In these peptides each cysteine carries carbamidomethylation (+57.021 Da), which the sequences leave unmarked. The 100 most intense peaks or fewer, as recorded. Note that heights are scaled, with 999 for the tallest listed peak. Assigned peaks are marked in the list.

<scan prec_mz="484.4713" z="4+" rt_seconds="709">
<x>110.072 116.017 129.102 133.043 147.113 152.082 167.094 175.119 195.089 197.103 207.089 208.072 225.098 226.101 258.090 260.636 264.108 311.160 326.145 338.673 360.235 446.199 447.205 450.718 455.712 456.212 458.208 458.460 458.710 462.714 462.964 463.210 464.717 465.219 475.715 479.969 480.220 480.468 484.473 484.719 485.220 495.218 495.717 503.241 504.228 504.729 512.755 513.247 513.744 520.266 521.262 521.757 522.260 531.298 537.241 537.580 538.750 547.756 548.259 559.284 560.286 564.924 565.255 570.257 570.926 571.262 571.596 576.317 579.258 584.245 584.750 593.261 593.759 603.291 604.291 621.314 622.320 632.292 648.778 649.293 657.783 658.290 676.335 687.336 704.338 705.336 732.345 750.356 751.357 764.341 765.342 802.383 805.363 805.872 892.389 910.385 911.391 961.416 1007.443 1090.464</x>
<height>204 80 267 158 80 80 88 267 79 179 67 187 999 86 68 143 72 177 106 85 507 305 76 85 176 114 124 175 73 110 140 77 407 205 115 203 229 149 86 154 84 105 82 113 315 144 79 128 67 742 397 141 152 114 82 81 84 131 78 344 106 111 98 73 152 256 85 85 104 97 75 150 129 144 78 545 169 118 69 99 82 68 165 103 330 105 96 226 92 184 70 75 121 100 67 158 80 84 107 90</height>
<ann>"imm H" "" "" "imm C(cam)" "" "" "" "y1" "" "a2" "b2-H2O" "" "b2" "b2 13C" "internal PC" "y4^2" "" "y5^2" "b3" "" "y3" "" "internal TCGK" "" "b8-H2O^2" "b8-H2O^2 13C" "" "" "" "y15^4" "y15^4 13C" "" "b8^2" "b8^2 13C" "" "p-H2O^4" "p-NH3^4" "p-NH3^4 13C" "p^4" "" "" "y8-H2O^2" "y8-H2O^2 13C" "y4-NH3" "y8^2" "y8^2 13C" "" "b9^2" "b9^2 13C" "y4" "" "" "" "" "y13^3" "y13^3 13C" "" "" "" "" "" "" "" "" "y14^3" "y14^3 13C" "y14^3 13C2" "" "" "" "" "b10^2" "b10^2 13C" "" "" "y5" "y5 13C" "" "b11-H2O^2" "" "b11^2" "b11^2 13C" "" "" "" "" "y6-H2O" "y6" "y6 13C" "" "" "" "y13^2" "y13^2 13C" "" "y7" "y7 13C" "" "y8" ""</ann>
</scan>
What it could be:
  SHTGERPYPCETCGKR, near certain
Modifications: only the fixed ones | Formula: C78H123N27O27S2 | Share of listed intensity explained: 60% | Stretches of unproven order: G4-Y8, G14-K15

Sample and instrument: Conditions of this sample: run type: standard. Spectra were acquired by HCD fragmentation. The sample consists of synthetic peptides.